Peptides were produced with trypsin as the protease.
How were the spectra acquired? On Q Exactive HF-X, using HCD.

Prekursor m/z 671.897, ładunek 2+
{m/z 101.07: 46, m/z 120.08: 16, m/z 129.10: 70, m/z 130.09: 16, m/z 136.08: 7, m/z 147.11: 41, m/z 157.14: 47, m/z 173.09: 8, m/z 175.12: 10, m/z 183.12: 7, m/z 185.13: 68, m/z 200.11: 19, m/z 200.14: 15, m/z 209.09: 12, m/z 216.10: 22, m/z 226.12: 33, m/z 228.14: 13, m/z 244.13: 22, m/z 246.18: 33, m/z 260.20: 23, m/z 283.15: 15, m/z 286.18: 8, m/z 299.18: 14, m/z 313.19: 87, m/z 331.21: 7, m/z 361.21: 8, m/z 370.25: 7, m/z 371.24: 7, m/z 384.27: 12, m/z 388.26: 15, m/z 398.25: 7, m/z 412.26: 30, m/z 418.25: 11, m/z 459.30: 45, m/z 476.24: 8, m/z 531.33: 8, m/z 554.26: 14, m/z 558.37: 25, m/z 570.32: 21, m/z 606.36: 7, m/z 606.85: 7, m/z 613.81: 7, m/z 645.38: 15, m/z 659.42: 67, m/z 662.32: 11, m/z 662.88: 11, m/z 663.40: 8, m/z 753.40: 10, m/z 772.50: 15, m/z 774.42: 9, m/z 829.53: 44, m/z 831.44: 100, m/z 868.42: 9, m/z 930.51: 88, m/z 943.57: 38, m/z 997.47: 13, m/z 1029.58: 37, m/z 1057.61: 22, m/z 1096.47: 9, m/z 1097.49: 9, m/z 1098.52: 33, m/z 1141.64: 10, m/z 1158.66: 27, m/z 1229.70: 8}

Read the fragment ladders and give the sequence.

Precursor m/z = 671.897, charge = 2+, neutral mass = 1341.779 Da.

y ladder (C-terminus first), start = water + proton (19.018):
y1 147.11: +128.09 = K
y2 260.20: +113.09 = L/I
y3 388.26: +128.06 = Q
y4 459.30: +71.04 = A
y5 558.37: +99.07 = V
y6 659.42: +101.05 = T
y7 772.50: +113.08 = L/I
y8 829.53: +57.03 = G
y9 943.57: +114.04 = N
y10 1057.61: +114.04 = N
y11 1158.66: +101.05 = T
y12 1229.70: +71.04 = A
MH+ exceeds the last y ion by 113.09, corresponding to L/I

The b ions, taken from the N-terminus, build up from a proton (1.007):
b2 185.13: +184.12 = a gap, perhaps A + L/I
b3 286.18: +101.05 = T

The matching sequence is IATNNGLTVAQLK, which has a calculated mass of 1341.762 Da. These steps cannot tell L from I.

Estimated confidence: 0.99
Assignments: Imm-Q at 101.07; y1-H2O at 129.10; y1-NH3 at 130.09; y1 at 147.11; a2 at 157.14; b2 at 185.13; y2 at 260.20; b3 at 286.18; VAQ internal at 299.18; y3-H2O at 370.25; y3-NH3 at 371.24; y3 at 388.26; y4 at 459.30; b6-NH3 at 554.26; y5 at 558.37; y12-NH3^2+ at 606.85; y6 at 659.42; y7 at 772.50; y8 at 829.53; y9 at 943.57; y10 at 1057.61; y11-NH3 at 1141.64; y11 at 1158.66; y12 at 1229.70
Further peaks fit a co-eluting peptide: LAQVVGENLSGVR (2+, m/z 671.39): y1 at 175.12; b3 at 313.19; y3 at 331.21; b4 at 412.26; y4 at 418.25; y5 at 531.33; y6 at 645.38; y7 at 774.42; y8 at 831.44; y9 at 930.51; y10 at 1029.58